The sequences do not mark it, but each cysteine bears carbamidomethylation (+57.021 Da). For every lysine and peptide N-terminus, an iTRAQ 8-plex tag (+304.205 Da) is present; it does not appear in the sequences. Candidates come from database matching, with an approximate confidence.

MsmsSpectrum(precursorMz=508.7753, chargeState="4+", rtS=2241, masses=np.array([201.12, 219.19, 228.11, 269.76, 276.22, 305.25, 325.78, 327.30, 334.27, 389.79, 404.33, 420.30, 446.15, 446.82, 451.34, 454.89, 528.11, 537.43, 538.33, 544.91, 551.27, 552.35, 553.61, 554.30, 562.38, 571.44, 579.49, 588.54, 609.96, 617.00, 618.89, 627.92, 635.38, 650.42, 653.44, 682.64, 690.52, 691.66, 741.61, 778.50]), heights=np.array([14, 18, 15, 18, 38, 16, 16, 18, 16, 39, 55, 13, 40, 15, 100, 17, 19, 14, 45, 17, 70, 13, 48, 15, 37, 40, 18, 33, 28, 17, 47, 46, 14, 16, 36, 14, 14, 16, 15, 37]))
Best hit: VM[Oxidation]VQINTSGEDSK
Probability correct: 99%
Modified residues: oxidation on M2; Elemental formula: C71[13C]14H146N22[15N]2O30S; Monoisotopic mass: 2031.0768 Da; Mass error: -2.3 ppm; Matched intensity: 58%; Bonds covered: 10 of 12; From protein: Pyridoxal phosphate homeostasis protein (Plpbp, A0ABK0LN13); Position in protein: 141-153
Identified fragments: y1 (451.34) | y2 (538.33) | y2^2 (269.76) | y3 (653.44) | y3^2 (327.30) | y5^2 (420.30) | y8^2 (571.44) | y9^2 (627.92) | y11^2 (741.61) | b1 (404.33) | b2 (551.27) | b3 (650.42) | b4 (778.50) | b7^2 (554.30) | b10^2 (690.52) | y3-H2O (635.38) | y6-H2O^2 (454.89) | b7-H2O^2 (544.91) | b8-H2O^2 (588.54) | b9-H2O^2 (617.00) | b2 isotope (552.35)

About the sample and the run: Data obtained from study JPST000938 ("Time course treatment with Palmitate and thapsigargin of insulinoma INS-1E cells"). In terms of species, the sample is from Rattus rattus. Experimental condition: material: INS-1E insulinoma cells; strain: INS-1E. Digestion: trypsin. Instrument used: LTQ Orbitrap Velos. Fragmentation used: CID. MS2 resolution: low (0.5 m/z tolerance).